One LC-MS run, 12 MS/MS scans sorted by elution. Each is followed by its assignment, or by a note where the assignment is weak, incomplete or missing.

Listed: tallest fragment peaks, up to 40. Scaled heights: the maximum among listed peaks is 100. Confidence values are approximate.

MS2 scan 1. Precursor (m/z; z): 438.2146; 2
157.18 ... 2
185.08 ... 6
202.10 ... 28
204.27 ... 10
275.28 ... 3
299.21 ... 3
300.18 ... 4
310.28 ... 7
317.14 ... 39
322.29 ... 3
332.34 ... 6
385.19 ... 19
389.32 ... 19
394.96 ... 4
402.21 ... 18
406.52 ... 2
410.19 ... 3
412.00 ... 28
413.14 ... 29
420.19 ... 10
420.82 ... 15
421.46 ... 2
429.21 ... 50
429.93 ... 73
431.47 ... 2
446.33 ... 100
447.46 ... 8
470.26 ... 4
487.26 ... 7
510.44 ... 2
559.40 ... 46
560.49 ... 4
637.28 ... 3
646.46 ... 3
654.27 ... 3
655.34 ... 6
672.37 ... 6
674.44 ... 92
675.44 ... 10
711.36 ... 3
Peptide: SNDLGGGAGK, 0.99
Identified fragments:
157.18 ... 2 [n/a]
185.08 ... 6 [b2-NH3]
202.10 ... 28 [b2]
204.27 ... 10 [y2]
275.28 ... 3 [y3]
299.21 ... 3 [b3-H2O]
300.18 ... 4 [b3-NH3]
310.28 ... 7 [n/a]
317.14 ... 39 [b3]
322.29 ... 3 [n/a]
332.34 ... 6 [y4]
385.19 ... 19 [n/a]
389.32 ... 19 [y5]
394.96 ... 4 [y9++]
402.21 ... 18 [a4]
406.52 ... 2 [n/a]
410.19 ... 3 [n/a]
412.00 ... 28 [n/a]
413.14 ... 29 [b4-NH3]
420.19 ... 10 [n/a]
420.82 ... 15 [n/a]
421.46 ... 2 [n/a]
429.21 ... 50 [precursor-H2O++]
429.93 ... 73 [n/a]
431.47 ... 2 [n/a]
446.33 ... 100 [y6]
447.46 ... 8 [y6 isotope]
470.26 ... 4 [b5-NH3]
487.26 ... 7 [b5]
510.44 ... 2 [n/a]
559.40 ... 46 [y7]
560.49 ... 4 [y7 isotope]
637.28 ... 3 [n/a]
646.46 ... 3 [n/a]
654.27 ... 3 [b8-H2O]
655.34 ... 6 [b8-NH3]
672.37 ... 6 [b8]
674.44 ... 92 [y8]
675.44 ... 10 [y8 isotope]
711.36 ... 3 [b9-H2O]

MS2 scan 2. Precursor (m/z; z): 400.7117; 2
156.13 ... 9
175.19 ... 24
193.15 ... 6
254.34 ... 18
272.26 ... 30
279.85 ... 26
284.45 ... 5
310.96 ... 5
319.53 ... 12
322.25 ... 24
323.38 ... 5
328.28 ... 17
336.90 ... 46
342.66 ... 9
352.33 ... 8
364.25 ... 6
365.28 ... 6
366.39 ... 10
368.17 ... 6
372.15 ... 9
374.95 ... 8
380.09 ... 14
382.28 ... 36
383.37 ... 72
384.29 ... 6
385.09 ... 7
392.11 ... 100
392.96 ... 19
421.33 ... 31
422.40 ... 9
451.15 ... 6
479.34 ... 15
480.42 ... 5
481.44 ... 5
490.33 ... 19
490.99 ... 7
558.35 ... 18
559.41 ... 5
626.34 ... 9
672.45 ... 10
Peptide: GANHVFR, 0.99
Identified fragments:
156.13 ... 9 [n/a]
175.19 ... 24 [y1]
193.15 ... 6 [n/a]
254.34 ... 18 [n/a]
272.26 ... 30 [n/a]
279.85 ... 26 [y4++]
284.45 ... 5 [n/a]
310.96 ... 5 [n/a]
319.53 ... 12 [n/a]
322.25 ... 24 [y2]
323.38 ... 5 [n/a]
328.28 ... 17 [n/a]
336.90 ... 46 [y5++]
342.66 ... 9 [n/a]
352.33 ... 8 [a4]
364.25 ... 6 [n/a]
365.28 ... 6 [n/a]
366.39 ... 10 [n/a]
368.17 ... 6 [n/a]
372.15 ... 9 [n/a]
374.95 ... 8 [n/a]
380.09 ... 14 [b4]
382.28 ... 36 [n/a]
383.37 ... 72 [n/a]
384.29 ... 6 [n/a]
385.09 ... 7 [n/a]
392.11 ... 100 [precursor-H2O++]
392.96 ... 19 [n/a]
421.33 ... 31 [y3]
422.40 ... 9 [y3 isotope]
451.15 ... 6 [n/a]
479.34 ... 15 [b5]
480.42 ... 5 [b5 isotope]
481.44 ... 5 [n/a]
490.33 ... 19 [n/a]
490.99 ... 7 [n/a]
558.35 ... 18 [y4]
559.41 ... 5 [y4 isotope]
626.34 ... 9 [b6]
672.45 ... 10 [y5]

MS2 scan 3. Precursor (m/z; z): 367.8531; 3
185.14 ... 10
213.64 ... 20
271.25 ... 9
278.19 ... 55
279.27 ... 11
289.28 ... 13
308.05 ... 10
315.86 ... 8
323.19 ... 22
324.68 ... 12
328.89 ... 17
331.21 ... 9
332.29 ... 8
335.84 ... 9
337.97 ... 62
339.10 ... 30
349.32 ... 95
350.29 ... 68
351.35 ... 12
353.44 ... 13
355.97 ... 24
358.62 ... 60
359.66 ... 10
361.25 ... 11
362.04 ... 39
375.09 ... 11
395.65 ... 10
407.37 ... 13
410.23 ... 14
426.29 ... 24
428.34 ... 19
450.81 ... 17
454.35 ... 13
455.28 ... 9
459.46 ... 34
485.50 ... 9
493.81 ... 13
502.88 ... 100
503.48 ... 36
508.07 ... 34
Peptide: PSKDFTHNR, 0.99
Identified fragments:
185.14 ... 10 [b2]
213.64 ... 20 [n/a]
271.25 ... 9 [n/a]
278.19 ... 55 [n/a]
279.27 ... 11 [n/a]
289.28 ... 13 [y2]
308.05 ... 10 [n/a]
315.86 ... 8 [n/a]
323.19 ... 22 [n/a]
324.68 ... 12 [n/a]
328.89 ... 17 [n/a]
331.21 ... 9 [n/a]
332.29 ... 8 [n/a]
335.84 ... 9 [n/a]
337.97 ... 62 [y5++]
339.10 ... 30 [n/a]
349.32 ... 95 [n/a]
350.29 ... 68 [n/a]
351.35 ... 12 [n/a]
353.44 ... 13 [n/a]
355.97 ... 24 [n/a]
358.62 ... 60 [n/a]
359.66 ... 10 [n/a]
361.25 ... 11 [n/a]
362.04 ... 39 [precursor-H2O+++]
375.09 ... 11 [n/a]
395.65 ... 10 [n/a]
407.37 ... 13 [b7++]
410.23 ... 14 [n/a]
426.29 ... 24 [y3]
428.34 ... 19 [b4]
450.81 ... 17 [n/a]
454.35 ... 13 [n/a]
455.28 ... 9 [n/a]
459.46 ... 34 [y7++]
485.50 ... 9 [n/a]
493.81 ... 13 [n/a]
502.88 ... 100 [y8++]
503.48 ... 36 [n/a]
508.07 ... 34 [n/a]

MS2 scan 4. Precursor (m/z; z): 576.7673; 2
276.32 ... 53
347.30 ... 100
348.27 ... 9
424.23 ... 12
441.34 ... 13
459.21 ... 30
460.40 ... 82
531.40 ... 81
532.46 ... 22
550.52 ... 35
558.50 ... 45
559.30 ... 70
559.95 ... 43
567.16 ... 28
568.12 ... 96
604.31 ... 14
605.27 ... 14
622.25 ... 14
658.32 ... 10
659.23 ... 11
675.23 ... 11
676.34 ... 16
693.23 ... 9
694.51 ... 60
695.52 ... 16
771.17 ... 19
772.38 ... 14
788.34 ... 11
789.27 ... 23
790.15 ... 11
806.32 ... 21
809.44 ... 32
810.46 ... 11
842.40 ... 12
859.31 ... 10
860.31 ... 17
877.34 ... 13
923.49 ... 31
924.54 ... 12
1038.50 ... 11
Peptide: NN(+0.98)NDYALATR, 0.45 / N(+0.98)NNDYALATR, 0.40 / NNN(+0.98)DYALATR, 0.15
Same sequence; the site is what is uncertain.
Identified fragments, assuming the first:
276.32 ... 53 [y2]
347.30 ... 100 [y3]
348.27 ... 9 [n/a]
424.23 ... 12 [n/a]
441.34 ... 13 [b4-H2O]
459.21 ... 30 [b4]
460.40 ... 82 [y4]
531.40 ... 81 [y5]
532.46 ... 22 [y5 isotope]
550.52 ... 35 [n/a]
558.50 ... 45 [n/a]
559.30 ... 70 [n/a]
559.95 ... 43 [n/a]
567.16 ... 28 [n/a]
568.12 ... 96 [precursor-H2O++]
604.31 ... 14 [b5-H2O]
605.27 ... 14 [b5-NH3]
622.25 ... 14 [b5]
658.32 ... 10 [n/a]
659.23 ... 11 [n/a]
675.23 ... 11 [b6-H2O]
676.34 ... 16 [b6-NH3 or y6-H2O]
693.23 ... 9 [b6]
694.51 ... 60 [y6]
695.52 ... 16 [y6 isotope]
771.17 ... 19 [n/a]
772.38 ... 14 [n/a]
788.34 ... 11 [b7-H2O]
789.27 ... 23 [b7-NH3]
790.15 ... 11 [b7-NH3 isotope]
806.32 ... 21 [b7]
809.44 ... 32 [y7]
810.46 ... 11 [y7 isotope]
842.40 ... 12 [n/a]
859.31 ... 10 [n/a]
860.31 ... 17 [b8-NH3]
877.34 ... 13 [b8]
923.49 ... 31 [y8]
924.54 ... 12 [y8 isotope]
1038.50 ... 11 [y9]

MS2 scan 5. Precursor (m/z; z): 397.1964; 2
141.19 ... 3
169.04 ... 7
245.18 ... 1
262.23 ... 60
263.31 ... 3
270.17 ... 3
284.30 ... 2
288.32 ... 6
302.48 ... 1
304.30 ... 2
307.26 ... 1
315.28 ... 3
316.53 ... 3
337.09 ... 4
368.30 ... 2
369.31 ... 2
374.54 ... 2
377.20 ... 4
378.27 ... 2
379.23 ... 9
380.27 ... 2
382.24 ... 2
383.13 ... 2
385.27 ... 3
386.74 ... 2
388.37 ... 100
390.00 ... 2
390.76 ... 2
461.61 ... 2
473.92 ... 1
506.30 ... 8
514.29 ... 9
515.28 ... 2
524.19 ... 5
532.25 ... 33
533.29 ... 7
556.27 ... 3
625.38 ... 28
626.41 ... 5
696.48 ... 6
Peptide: PATFDSR, 0.99
Identified fragments:
141.19 ... 3 [a2]
169.04 ... 7 [b2]
245.18 ... 1 [n/a]
262.23 ... 60 [y2]
263.31 ... 3 [n/a]
270.17 ... 3 [b3]
284.30 ... 2 [n/a]
288.32 ... 6 [n/a]
302.48 ... 1 [n/a]
304.30 ... 2 [n/a]
307.26 ... 1 [n/a]
315.28 ... 3 [n/a]
316.53 ... 3 [n/a]
337.09 ... 4 [n/a]
368.30 ... 2 [n/a]
369.31 ... 2 [n/a]
374.54 ... 2 [n/a]
377.20 ... 4 [y3]
378.27 ... 2 [n/a]
379.23 ... 9 [n/a]
380.27 ... 2 [n/a]
382.24 ... 2 [n/a]
383.13 ... 2 [n/a]
385.27 ... 3 [n/a]
386.74 ... 2 [n/a]
388.37 ... 100 [precursor-H2O++]
390.00 ... 2 [n/a]
390.76 ... 2 [n/a]
461.61 ... 2 [n/a]
473.92 ... 1 [n/a]
506.30 ... 8 [y4-H2O]
514.29 ... 9 [b5-H2O]
515.28 ... 2 [b5-H2O isotope]
524.19 ... 5 [y4]
532.25 ... 33 [b5]
533.29 ... 7 [b5 isotope]
556.27 ... 3 [n/a]
625.38 ... 28 [y5]
626.41 ... 5 [y5 isotope]
696.48 ... 6 [y6]

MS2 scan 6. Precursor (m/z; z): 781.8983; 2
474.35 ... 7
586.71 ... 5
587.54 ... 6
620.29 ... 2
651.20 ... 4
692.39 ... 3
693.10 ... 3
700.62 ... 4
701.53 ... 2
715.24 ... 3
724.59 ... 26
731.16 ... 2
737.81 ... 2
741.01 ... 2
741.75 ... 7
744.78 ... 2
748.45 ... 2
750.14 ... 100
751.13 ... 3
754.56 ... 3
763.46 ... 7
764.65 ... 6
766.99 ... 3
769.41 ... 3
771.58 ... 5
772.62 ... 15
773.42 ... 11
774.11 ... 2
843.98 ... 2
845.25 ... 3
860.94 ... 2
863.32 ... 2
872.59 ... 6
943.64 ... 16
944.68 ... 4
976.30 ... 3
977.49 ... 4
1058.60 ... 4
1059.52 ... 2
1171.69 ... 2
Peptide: DM(+15.99)ELDATAILGNKR, 0.99
Identified fragments:
474.35 ... 7 [y4]
586.71 ... 5 [n/a]
587.54 ... 6 [y5]
620.29 ... 2 [b5]
651.20 ... 4 [n/a]
692.39 ... 3 [n/a]
693.10 ... 3 [n/a]
700.62 ... 4 [y6]
701.53 ... 2 [y6 isotope]
715.24 ... 3 [n/a]
724.59 ... 26 [y13++]
731.16 ... 2 [n/a]
737.81 ... 2 [n/a]
741.01 ... 2 [n/a]
741.75 ... 7 [n/a]
744.78 ... 2 [n/a]
748.45 ... 2 [n/a]
750.14 ... 100 [n/a]
751.13 ... 3 [n/a]
754.56 ... 3 [y7-NH3]
763.46 ... 7 [n/a]
764.65 ... 6 [n/a]
766.99 ... 3 [n/a]
769.41 ... 3 [n/a]
771.58 ... 5 [y7]
772.62 ... 15 [precursor-H2O++]
773.42 ... 11 [n/a]
774.11 ... 2 [n/a]
843.98 ... 2 [n/a]
845.25 ... 3 [n/a]
860.94 ... 2 [n/a]
863.32 ... 2 [b8]
872.59 ... 6 [y8]
943.64 ... 16 [y9]
944.68 ... 4 [y9 isotope]
976.30 ... 3 [n/a]
977.49 ... 4 [n/a]
1058.60 ... 4 [y10]
1059.52 ... 2 [y10 isotope]
1171.69 ... 2 [n/a]

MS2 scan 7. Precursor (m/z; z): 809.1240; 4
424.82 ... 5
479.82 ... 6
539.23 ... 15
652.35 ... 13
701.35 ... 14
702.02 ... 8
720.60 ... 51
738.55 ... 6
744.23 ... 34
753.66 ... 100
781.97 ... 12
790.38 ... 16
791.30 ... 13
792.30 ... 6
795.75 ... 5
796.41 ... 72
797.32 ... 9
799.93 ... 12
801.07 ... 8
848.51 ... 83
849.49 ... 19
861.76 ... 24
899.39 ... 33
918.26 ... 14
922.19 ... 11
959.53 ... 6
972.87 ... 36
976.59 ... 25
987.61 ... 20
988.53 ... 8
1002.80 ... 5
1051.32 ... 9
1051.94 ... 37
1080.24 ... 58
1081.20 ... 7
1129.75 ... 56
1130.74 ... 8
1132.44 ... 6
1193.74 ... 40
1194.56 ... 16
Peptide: NQFGAGHSGETTDGHAQFMQGVQPVIGYN(+0.98)GK, 0.85 / something else, 0.15
Identified fragments:
424.82 ... 5 [y8++]
479.82 ... 6 [n/a]
539.23 ... 15 [y5]
652.35 ... 13 [y6]
701.35 ... 14 [b20+++]
702.02 ... 8 [n/a]
720.60 ... 51 [b21+++]
738.55 ... 6 [n/a]
744.23 ... 34 [n/a]
753.66 ... 100 [b22+++]
781.97 ... 12 [n/a]
790.38 ... 16 [n/a]
791.30 ... 13 [n/a]
792.30 ... 6 [n/a]
795.75 ... 5 [n/a]
796.41 ... 72 [b23+++]
797.32 ... 9 [n/a]
799.93 ... 12 [n/a]
801.07 ... 8 [n/a]
848.51 ... 83 [y8]
849.49 ... 19 [y8 isotope]
861.76 ... 24 [b25+++]
899.39 ... 33 [b26+++]
918.26 ... 14 [b27+++]
922.19 ... 11 [b18++]
959.53 ... 6 [y9-NH3]
972.87 ... 36 [b28+++]
976.59 ... 25 [y9]
987.61 ... 20 [b19++]
988.53 ... 8 [n/a]
1002.80 ... 5 [n/a]
1051.32 ... 9 [b20++]
1051.94 ... 37 [n/a]
1080.24 ... 58 [b21++]
1081.20 ... 7 [n/a]
1129.75 ... 56 [b22++]
1130.74 ... 8 [n/a]
1132.44 ... 6 [y11]
1193.74 ... 40 [b23++]
1194.56 ... 16 [n/a]

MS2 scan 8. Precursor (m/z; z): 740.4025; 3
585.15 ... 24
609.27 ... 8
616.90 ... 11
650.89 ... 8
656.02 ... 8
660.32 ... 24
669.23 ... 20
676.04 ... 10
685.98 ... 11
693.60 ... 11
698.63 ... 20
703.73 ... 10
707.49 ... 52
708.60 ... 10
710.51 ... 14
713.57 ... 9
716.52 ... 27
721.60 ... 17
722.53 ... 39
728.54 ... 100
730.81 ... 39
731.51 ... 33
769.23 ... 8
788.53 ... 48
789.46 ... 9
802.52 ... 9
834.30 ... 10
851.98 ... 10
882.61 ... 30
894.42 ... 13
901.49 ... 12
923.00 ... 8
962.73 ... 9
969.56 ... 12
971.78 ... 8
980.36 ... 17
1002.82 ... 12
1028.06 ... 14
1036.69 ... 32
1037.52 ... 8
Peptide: KVENGQLLSTM(+15.99)TIN(+0.98)GVSAVIK, 0.95
Identified fragments:
585.15 ... 24 [n/a]
609.27 ... 8 [n/a]
616.90 ... 11 [n/a]
650.89 ... 8 [n/a]
656.02 ... 8 [n/a]
660.32 ... 24 [n/a]
669.23 ... 20 [n/a]
676.04 ... 10 [n/a]
685.98 ... 11 [n/a]
693.60 ... 11 [n/a]
698.63 ... 20 [n/a]
703.73 ... 10 [n/a]
707.49 ... 52 [b13-H2O++]
708.60 ... 10 [n/a]
710.51 ... 14 [n/a]
713.57 ... 9 [n/a]
716.52 ... 27 [b13++]
721.60 ... 17 [n/a]
722.53 ... 39 [n/a]
728.54 ... 100 [n/a]
730.81 ... 39 [n/a]
731.51 ... 33 [n/a]
769.23 ... 8 [b7]
788.53 ... 48 [y8]
789.46 ... 9 [y8 isotope]
802.52 ... 9 [b15++]
834.30 ... 10 [n/a]
851.98 ... 10 [b16++]
882.61 ... 30 [b8]
894.42 ... 13 [n/a]
901.49 ... 12 [y9]
923.00 ... 8 [n/a]
962.73 ... 9 [n/a]
969.56 ... 12 [b9]
971.78 ... 8 [n/a]
980.36 ... 17 [n/a]
1002.82 ... 12 [y10]
1028.06 ... 14 [n/a]
1036.69 ... 32 [n/a]
1037.52 ... 8 [n/a]

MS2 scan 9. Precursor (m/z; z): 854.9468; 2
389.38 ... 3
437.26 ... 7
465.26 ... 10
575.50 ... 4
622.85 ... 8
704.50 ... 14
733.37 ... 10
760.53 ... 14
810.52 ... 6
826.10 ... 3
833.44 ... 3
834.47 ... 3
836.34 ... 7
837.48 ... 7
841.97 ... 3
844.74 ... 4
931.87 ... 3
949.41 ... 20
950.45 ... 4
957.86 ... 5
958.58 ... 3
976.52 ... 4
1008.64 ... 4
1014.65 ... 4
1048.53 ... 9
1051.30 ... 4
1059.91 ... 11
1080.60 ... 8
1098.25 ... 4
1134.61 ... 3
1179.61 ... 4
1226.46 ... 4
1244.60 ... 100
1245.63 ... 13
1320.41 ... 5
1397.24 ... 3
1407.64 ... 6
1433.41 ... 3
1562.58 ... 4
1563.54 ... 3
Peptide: TSLYPVVSEGTWLEK, 0.99
Identified fragments:
389.38 ... 3 [y3]
437.26 ... 7 [a4]
465.26 ... 10 [b4]
575.50 ... 4 [y4]
622.85 ... 8 [y11++]
704.50 ... 14 [y12++]
733.37 ... 10 [y6]
760.53 ... 14 [b7]
810.52 ... 6 [n/a]
826.10 ... 3 [n/a]
833.44 ... 3 [n/a]
834.47 ... 3 [n/a]
836.34 ... 7 [n/a]
837.48 ... 7 [n/a]
841.97 ... 3 [n/a]
844.74 ... 4 [n/a]
931.87 ... 3 [n/a]
949.41 ... 20 [y8]
950.45 ... 4 [y8 isotope]
957.86 ... 5 [n/a]
958.58 ... 3 [b9-H2O]
976.52 ... 4 [b9]
1008.64 ... 4 [n/a]
1014.65 ... 4 [n/a]
1048.53 ... 9 [y9]
1051.30 ... 4 [n/a]
1059.91 ... 11 [n/a]
1080.60 ... 8 [n/a]
1098.25 ... 4 [n/a]
1134.61 ... 3 [b11]
1179.61 ... 4 [n/a]
1226.46 ... 4 [n/a]
1244.60 ... 100 [y11]
1245.63 ... 13 [y11 isotope]
1320.41 ... 5 [n/a]
1397.24 ... 3 [n/a]
1407.64 ... 6 [y12]
1433.41 ... 3 [n/a]
1562.58 ... 4 [b14]
1563.54 ... 3 [b14 isotope]

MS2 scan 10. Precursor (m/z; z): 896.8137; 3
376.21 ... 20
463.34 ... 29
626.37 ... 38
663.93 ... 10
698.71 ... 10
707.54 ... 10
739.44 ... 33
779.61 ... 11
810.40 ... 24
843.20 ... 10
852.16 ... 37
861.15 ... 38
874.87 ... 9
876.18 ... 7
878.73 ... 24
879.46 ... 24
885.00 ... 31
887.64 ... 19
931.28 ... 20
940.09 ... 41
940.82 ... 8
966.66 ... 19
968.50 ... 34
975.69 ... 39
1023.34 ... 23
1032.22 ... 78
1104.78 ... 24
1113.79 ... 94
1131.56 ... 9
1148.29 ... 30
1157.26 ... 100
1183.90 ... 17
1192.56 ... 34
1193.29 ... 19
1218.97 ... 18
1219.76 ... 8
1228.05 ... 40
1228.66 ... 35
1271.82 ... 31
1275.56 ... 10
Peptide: KLVQTPVQVYGLSGSYASALYSAASK, 0.99
Identified fragments:
376.21 ... 20 [y4]
463.34 ... 29 [y5]
626.37 ... 38 [y6]
663.93 ... 10 [b12++]
698.71 ... 10 [b13-H2O++]
707.54 ... 10 [b13++]
739.44 ... 33 [y7]
779.61 ... 11 [b15++]
810.40 ... 24 [y8]
843.20 ... 10 [n/a]
852.16 ... 37 [b16-H2O++]
861.15 ... 38 [b16++]
874.87 ... 9 [n/a]
876.18 ... 7 [n/a]
878.73 ... 24 [n/a]
879.46 ... 24 [y9-H2O]
885.00 ... 31 [n/a]
887.64 ... 19 [b17-H2O++]
931.28 ... 20 [b18-H2O++]
940.09 ... 41 [b18++]
940.82 ... 8 [n/a]
966.66 ... 19 [b19-H2O++]
968.50 ... 34 [y10]
975.69 ... 39 [b19++]
1023.34 ... 23 [b20-H2O++]
1032.22 ... 78 [b20++]
1104.78 ... 24 [b21-H2O++]
1113.79 ... 94 [b21++]
1131.56 ... 9 [y11]
1148.29 ... 30 [b22-H2O++]
1157.26 ... 100 [b22++]
1183.90 ... 17 [b23-H2O++]
1192.56 ... 34 [b23++]
1193.29 ... 19 [n/a]
1218.97 ... 18 [n/a]
1219.76 ... 8 [n/a]
1228.05 ... 40 [b24++]
1228.66 ... 35 [n/a]
1271.82 ... 31 [b25++]
1275.56 ... 10 [y13]

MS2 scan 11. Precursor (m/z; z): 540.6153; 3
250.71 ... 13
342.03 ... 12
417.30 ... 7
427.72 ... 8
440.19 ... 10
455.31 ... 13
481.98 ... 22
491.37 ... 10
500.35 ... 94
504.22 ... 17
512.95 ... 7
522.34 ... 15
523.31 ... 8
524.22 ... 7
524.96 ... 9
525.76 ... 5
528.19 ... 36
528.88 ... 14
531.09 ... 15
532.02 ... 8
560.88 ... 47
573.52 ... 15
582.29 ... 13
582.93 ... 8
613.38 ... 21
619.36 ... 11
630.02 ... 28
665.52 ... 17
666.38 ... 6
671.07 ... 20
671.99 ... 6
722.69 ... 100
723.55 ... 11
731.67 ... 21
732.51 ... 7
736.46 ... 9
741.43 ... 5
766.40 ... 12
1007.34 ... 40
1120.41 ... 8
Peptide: N(+0.98)GYTLSELQIPEVR, 0.80 / something else, 0.20
Identified fragments:
250.71 ... 13 [y4++]
342.03 ... 12 [n/a]
417.30 ... 7 [n/a]
427.72 ... 8 [y7++]
440.19 ... 10 [b8++]
455.31 ... 13 [n/a]
481.98 ... 22 [n/a]
491.37 ... 10 [n/a]
500.35 ... 94 [y4]
504.22 ... 17 [b9++]
512.95 ... 7 [n/a]
522.34 ... 15 [a5]
523.31 ... 8 [n/a]
524.22 ... 7 [n/a]
524.96 ... 9 [n/a]
525.76 ... 5 [n/a]
528.19 ... 36 [n/a]
528.88 ... 14 [n/a]
531.09 ... 15 [n/a]
532.02 ... 8 [n/a]
560.88 ... 47 [b10++]
573.52 ... 15 [n/a]
582.29 ... 13 [n/a]
582.93 ... 8 [n/a]
613.38 ... 21 [y5]
619.36 ... 11 [b6-H2O]
630.02 ... 28 [n/a]
665.52 ... 17 [n/a]
666.38 ... 6 [n/a]
671.07 ... 20 [n/a]
671.99 ... 6 [n/a]
722.69 ... 100 [n/a]
723.55 ... 11 [n/a]
731.67 ... 21 [n/a]
732.51 ... 7 [n/a]
736.46 ... 9 [n/a]
741.43 ... 5 [y6]
766.40 ... 12 [b7]
1007.34 ... 40 [b9]
1120.41 ... 8 [b10]

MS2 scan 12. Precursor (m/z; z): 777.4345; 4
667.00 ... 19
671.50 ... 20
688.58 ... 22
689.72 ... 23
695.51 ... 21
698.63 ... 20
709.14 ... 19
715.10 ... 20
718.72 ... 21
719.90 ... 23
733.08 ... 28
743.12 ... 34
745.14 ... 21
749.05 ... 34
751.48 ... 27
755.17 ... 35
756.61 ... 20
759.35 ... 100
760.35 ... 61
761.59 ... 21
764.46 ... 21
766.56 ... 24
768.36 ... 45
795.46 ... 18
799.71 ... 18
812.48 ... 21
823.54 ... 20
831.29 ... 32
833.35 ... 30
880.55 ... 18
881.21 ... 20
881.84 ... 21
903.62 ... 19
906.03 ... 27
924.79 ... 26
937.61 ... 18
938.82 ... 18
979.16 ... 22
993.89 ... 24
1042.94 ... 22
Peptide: unknown

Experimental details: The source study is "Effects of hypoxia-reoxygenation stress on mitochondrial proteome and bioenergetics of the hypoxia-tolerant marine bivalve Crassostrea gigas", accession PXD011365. Sample source (organism): Magallana gigas. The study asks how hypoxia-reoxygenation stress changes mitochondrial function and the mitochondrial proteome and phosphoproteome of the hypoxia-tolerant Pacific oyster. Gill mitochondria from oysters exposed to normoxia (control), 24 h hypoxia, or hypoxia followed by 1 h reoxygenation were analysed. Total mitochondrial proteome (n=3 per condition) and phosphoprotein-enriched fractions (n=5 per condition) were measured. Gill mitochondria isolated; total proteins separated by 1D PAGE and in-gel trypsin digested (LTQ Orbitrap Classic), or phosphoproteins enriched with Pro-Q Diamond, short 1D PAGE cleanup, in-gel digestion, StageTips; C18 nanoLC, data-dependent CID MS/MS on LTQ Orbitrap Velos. Sample conditions: material: gill mitochondria. The peptides result from digestion with trypsin. The fragmentation method was CID. Fragments were measured at unit resolution, so match them within 0.5 m/z.